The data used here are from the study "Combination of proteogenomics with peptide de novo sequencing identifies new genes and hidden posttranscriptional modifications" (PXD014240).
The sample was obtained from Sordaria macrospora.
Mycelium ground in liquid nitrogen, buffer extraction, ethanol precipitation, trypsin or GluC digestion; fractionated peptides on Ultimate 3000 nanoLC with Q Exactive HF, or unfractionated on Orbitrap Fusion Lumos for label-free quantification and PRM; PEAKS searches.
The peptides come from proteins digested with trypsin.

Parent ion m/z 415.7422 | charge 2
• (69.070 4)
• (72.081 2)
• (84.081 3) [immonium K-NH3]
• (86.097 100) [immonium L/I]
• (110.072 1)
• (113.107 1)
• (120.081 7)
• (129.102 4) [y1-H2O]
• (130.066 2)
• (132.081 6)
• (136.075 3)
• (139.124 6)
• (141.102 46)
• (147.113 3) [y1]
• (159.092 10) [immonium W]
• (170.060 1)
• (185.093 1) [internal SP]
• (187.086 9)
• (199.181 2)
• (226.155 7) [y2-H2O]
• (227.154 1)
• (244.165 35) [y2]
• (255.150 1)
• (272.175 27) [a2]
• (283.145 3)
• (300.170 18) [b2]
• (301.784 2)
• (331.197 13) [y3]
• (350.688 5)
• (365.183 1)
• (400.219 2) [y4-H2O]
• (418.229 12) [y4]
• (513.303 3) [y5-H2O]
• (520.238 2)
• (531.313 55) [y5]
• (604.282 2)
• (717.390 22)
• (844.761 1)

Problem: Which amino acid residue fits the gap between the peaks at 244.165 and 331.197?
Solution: It works out to 87.032, which fits serine (S) (residue mass 87.032).

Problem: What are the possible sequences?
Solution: WILSSPK
Est. probability: 99%

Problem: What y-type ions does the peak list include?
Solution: y1, y2, y3, y4 and y5.

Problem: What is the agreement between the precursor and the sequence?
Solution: The calculated m/z equals 415.7422; accordingly, the error equals +0.1 ppm.

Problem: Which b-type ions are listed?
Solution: b2.